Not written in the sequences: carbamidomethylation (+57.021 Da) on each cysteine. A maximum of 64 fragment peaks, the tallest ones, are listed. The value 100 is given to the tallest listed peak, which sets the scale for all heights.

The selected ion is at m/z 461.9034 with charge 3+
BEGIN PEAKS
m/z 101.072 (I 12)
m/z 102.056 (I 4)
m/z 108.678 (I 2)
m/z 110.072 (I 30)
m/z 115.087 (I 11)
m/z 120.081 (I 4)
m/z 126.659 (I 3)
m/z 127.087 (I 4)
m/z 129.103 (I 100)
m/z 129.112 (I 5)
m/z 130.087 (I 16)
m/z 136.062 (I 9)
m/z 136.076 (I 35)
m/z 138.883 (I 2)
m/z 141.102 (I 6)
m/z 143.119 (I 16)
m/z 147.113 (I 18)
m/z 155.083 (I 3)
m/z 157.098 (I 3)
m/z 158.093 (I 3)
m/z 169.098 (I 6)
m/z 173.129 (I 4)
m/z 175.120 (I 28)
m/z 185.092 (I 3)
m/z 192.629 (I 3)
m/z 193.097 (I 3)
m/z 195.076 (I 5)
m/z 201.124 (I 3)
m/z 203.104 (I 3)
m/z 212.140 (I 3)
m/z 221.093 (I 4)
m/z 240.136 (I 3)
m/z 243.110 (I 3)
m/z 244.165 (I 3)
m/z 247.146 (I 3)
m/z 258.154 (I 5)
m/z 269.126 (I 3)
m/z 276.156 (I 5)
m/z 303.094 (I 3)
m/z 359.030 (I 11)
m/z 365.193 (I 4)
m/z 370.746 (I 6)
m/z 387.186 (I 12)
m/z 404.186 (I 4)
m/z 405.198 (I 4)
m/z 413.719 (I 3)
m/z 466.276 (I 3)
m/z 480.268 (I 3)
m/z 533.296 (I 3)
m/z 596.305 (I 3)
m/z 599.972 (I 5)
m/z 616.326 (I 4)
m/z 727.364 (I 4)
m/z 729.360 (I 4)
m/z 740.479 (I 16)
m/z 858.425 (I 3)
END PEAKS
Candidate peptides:
1) KYGLNQM(ox)KEEK: very likely
Precursor mass error: +1.4 ppm | Explained intensity: 45% | Backbone bonds with an ion: 4 of 10 | Species: Neurospora crassa
Peak annotations:
BEGIN PEAKS
m/z 101.072 (I 12) = Q immonium
m/z 102.056 (I 4) = E immonium
m/z 108.678 (I 2) = n/a
m/z 110.072 (I 30) = n/a
m/z 115.087 (I 11) = n/a
m/z 120.081 (I 4) = n/a
m/z 126.659 (I 3) = n/a
m/z 127.087 (I 4) = n/a
m/z 129.103 (I 100) = y1-H2O+
m/z 129.112 (I 5) = n/a
m/z 130.087 (I 16) = y1-NH3+
m/z 136.062 (I 9) = n/a
m/z 136.076 (I 35) = Y immonium
m/z 138.883 (I 2) = n/a
m/z 141.102 (I 6) = n/a
m/z 143.119 (I 16) = n/a
m/z 147.113 (I 18) = y1+
m/z 155.083 (I 3) = n/a
m/z 157.098 (I 3) = n/a
m/z 158.093 (I 3) = n/a
m/z 169.098 (I 6) = n/a
m/z 173.129 (I 4) = n/a
m/z 175.120 (I 28) = n/a
m/z 185.092 (I 3) = n/a
m/z 192.629 (I 3) = n/a
m/z 193.097 (I 3) = n/a
m/z 195.076 (I 5) = n/a
m/z 201.124 (I 3) = n/a
m/z 203.104 (I 3) = y3++
m/z 212.140 (I 3) = n/a
m/z 221.093 (I 4) = n/a
m/z 240.136 (I 3) = n/a
m/z 243.110 (I 3) = n/a
m/z 244.165 (I 3) = n/a
m/z 247.146 (I 3) = n/a
m/z 258.154 (I 5) = n/a
m/z 269.126 (I 3) = n/a
m/z 276.156 (I 5) = y2+
m/z 303.094 (I 3) = n/a
m/z 359.030 (I 11) = n/a
m/z 365.193 (I 4) = n/a
m/z 370.746 (I 6) = n/a
m/z 387.186 (I 12) = y3-H2O+
m/z 404.186 (I 4) = n/a
m/z 405.198 (I 4) = y3+
m/z 413.719 (I 3) = n/a
m/z 466.276 (I 3) = n/a
m/z 480.268 (I 3) = n/a
m/z 533.296 (I 3) = y4+
m/z 596.305 (I 3) = n/a
m/z 599.972 (I 5) = n/a
m/z 616.326 (I 4) = n/a
m/z 727.364 (I 4) = n/a
m/z 729.360 (I 4) = n/a
m/z 740.479 (I 16) = n/a
m/z 858.425 (I 3) = n/a
END PEAKS

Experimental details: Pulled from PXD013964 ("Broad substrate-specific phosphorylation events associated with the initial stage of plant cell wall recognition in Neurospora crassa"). Sample organism: Neurospora crassa. Digestion enzyme: trypsin. The instrument was Q Exactive.